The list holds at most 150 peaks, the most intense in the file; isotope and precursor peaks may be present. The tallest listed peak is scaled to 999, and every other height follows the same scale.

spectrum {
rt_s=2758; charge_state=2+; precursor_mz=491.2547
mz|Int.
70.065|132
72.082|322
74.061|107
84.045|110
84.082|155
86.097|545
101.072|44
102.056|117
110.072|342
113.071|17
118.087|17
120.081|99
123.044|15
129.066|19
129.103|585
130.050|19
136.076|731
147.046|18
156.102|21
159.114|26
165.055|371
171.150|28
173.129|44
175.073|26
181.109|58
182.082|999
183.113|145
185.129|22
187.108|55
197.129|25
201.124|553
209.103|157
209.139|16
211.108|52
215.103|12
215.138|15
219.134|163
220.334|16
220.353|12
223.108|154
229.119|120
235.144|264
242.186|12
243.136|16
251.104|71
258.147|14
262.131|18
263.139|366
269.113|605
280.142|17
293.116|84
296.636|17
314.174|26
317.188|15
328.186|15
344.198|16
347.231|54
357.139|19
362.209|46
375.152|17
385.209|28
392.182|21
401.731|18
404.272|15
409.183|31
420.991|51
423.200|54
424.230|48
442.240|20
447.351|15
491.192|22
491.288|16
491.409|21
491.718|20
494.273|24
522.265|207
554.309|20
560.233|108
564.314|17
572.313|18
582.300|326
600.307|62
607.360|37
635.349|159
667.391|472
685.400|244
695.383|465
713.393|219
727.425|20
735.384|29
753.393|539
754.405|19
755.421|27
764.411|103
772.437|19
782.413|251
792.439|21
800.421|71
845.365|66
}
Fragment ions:
m/z 182.082: y1
m/z 269.113: y2
m/z 753.393: y7
m/z 229.119: b2
m/z 442.240: b4
m/z 600.307: b6
m/z 713.393: b7
m/z 800.421: b8
m/z 251.104: y2-18
m/z 522.265: y5-18
m/z 735.384: y7-18
m/z 211.108: b2-18
m/z 424.230: b4-18
m/z 263.139: b5-18(2+)
m/z 582.300: b6-18
m/z 695.383: b7-18
m/z 782.413: b8-18
m/z 102.056: a1
m/z 201.124: a2
m/z 258.147: a3
m/z 572.313: a6
m/z 685.400: a7
m/z 72.082: immonium V
m/z 74.061: immonium T
m/z 84.045: immonium E-18
m/z 86.097: immonium L/I
m/z 136.076: immonium Y
Proposed peptide: EVGRTGISY
Certainty: very strong, 99%
Modified residues: none; Theoretical neutral mass: 980.4927 Da; Error: +2.2 ppm; Matched intensity: 60%; Bond coverage: 5 of 8; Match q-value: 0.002; Protein match: Probable tRNA (uracil-O(2)-)-methyltransferase (TRMT44, Q8IYL2); Residues the ladder does not order: E1-V2, G3-R4, T5-G6
Further peaks fit a co-eluting peptide: HAAELIKTV, charge 2, m/z 491.29; its peaks: y1 118.087, b2 209.103, y2 219.134, b3 280.142, y3 347.231, b4 409.183, b6 635.349

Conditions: The sample under study is from Homo sapiens. The sample: extract: MHC class I immunoprecipitated peptides. The peptides were measured without protease digestion. Instrument: orbitrap.